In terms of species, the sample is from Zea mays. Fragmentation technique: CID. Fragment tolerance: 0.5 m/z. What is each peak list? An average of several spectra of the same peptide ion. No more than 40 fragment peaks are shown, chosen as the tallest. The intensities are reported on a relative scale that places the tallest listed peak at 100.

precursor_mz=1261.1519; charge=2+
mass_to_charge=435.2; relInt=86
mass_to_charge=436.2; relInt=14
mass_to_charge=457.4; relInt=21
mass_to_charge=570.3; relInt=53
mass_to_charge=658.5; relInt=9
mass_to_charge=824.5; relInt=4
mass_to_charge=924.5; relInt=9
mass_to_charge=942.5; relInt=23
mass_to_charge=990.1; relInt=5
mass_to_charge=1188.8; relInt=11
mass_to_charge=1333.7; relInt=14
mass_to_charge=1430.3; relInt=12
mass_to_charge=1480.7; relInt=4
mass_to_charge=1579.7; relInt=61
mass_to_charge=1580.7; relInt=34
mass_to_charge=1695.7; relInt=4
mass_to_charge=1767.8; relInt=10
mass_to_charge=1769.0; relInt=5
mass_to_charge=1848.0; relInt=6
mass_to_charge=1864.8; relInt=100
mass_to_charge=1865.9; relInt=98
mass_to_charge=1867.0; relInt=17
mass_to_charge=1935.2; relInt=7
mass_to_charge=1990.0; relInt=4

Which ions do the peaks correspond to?
y3 = 435.2; y12 = 1579.7; y14 = 1767.8; y15 = 1864.8; b2 = 457.4; b3 = 570.3; b7 = 942.5; b10 = 1333.7; b11 = 1480.7; b13 = 1695.7; b6-NH3 = 824.5; b7-H2O = 924.5; y3 isotope = 436.2; y12 isotope = 1580.7; y15 isotope = 1865.9

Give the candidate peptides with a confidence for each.
(+229.16)-NLLSPSTPFFFNTLYDPYR - very strong, 99%

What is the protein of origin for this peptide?
Probable UDP-arabinopyranose mutase 1 (UPTG, P80607), residues 133 to 151.

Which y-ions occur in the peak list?
y3, y12, y14 and y15.

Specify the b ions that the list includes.
b2, b3, b7, b10, b11 and b13.

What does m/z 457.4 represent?
m/z 457.4 is labelled b2, which refers to the first 2 residues (NL), charge 1+.